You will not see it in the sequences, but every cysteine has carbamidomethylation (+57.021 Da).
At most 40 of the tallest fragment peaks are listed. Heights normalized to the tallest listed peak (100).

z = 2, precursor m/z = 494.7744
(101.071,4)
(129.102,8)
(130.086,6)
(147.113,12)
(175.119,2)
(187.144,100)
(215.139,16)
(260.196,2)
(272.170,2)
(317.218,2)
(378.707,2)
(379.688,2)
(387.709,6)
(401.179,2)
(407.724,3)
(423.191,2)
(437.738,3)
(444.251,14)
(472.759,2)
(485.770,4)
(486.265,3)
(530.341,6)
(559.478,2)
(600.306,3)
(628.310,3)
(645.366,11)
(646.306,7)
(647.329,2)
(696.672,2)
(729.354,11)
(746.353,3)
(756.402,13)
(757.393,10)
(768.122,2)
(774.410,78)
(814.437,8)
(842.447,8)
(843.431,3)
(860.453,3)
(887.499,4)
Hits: {"TIEDRNIK": "firm"}
Calculated monoisotopic mass: 987.5349 Da
Error: -0.7 ppm
Matched intensity: 87%
Backbone bonds with an ion: 6 of 7
Precursor neutral mass: 987.534 Da
Ion assignments:
187.144 a2
774.410 y6
215.139 b2
444.251 y7 2+
756.402 y6-H2O
147.113 y1
729.354 b6
645.366 y5
757.393 y6-NH3
129.102 y1-H2O
814.437 a7
842.447 b7
530.341 y4
130.086 y1-NH3
387.709 y6 2+
887.499 y7
485.770 precursor-H2O 2+
486.265 precursor-NH3 2+
378.707 y6-H2O 2+
401.179 int. EDR
260.196 y2

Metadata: The sample: run type: standard. Frag. method: HCD. The peptides are synthetic standards.